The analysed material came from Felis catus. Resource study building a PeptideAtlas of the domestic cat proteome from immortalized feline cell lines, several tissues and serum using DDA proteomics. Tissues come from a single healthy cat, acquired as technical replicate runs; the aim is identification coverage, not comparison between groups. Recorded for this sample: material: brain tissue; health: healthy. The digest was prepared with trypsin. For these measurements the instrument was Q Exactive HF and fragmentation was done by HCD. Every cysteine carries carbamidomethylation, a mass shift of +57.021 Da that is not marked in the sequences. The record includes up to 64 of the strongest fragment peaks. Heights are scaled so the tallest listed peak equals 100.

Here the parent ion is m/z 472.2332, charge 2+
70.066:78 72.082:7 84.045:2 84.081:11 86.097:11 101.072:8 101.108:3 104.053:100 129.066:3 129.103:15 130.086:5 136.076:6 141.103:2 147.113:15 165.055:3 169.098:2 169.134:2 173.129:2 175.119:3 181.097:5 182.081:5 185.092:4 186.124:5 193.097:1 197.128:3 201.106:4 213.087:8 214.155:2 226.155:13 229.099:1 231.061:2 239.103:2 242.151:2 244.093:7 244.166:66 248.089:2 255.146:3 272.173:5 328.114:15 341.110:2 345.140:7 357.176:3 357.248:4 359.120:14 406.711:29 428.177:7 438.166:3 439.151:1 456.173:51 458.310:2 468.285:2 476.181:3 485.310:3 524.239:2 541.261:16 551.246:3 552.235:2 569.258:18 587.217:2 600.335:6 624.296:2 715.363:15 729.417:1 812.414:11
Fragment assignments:
- 147.113: y1+
- 244.166: y2+
- 357.248: y3+
- 485.310: y4+
- 600.335: y5+
- 715.363: y6+
- 812.414: y7+
- 406.711: y7++
- 229.099: b2+
- 587.217: b5+
- 129.103: y1-H2O+
- 130.086: y1-NH3+
- 226.155: y2-H2O+
- 468.285: y4-NH3+
- 201.106: a2+
- 185.092: PD-CO internal
- 213.087: PD internal
- 214.155: QI-CO internal
- 231.061: DD internal
- 242.151: QI internal
- 244.093: DQ internal
- 328.114: PDD internal
- 357.176: DQI internal
- 359.120: DDQ internal
- 456.173: PDDQ internal
- 569.258: PDDQI internal
- 70.066: immonium P
- 84.045: immonium Q-NH3
- 84.081: immonium K-NH3
- 86.097: immonium L/I
- 101.072: immonium Q
- 101.108: immonium K
- 104.053: immonium M
Best match: MPDDQIPK
Probability correct: 0.99
Explained intensity: 83%
Bonds covered: 7 of 7
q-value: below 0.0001
Source protein: ATP-dependent 6-phosphofructokinase (PFKP, A0ABI7YTJ9)
Organism: Felis catus
Neutral mass: 942.452 Da